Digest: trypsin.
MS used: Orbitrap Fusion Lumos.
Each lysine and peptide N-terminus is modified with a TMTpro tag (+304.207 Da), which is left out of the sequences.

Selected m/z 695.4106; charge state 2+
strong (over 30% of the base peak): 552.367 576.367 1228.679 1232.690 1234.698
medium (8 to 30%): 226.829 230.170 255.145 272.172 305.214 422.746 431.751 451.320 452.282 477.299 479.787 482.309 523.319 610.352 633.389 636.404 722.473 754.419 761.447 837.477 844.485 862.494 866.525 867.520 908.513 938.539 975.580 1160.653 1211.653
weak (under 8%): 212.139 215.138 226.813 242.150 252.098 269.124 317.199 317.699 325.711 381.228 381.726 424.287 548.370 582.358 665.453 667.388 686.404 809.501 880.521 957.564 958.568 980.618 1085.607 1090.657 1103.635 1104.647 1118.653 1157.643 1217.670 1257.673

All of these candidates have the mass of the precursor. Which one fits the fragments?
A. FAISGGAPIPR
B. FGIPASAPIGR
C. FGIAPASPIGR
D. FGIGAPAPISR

Option A. Match counts for b and y ions: 11 for A, 2 for B, 2 for C and 3 for D.

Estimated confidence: 0.99
Fragment matches: 255.15 (y_2-NH3), 272.17 (y_2), 305.21 (whole tag), 424.29 (a_1), 452.28 (b_1), 482.31 (y_4), 523.32 (b_2), 636.40 (b_3), 667.39 (y_7), 686.40 (p-H2O++), 754.42 (y_8), 837.48 (b_6), 880.52 (a_7), 908.51 (b_7), 938.54 (y_10), 1090.66 (a_9), 1118.65 (b_9)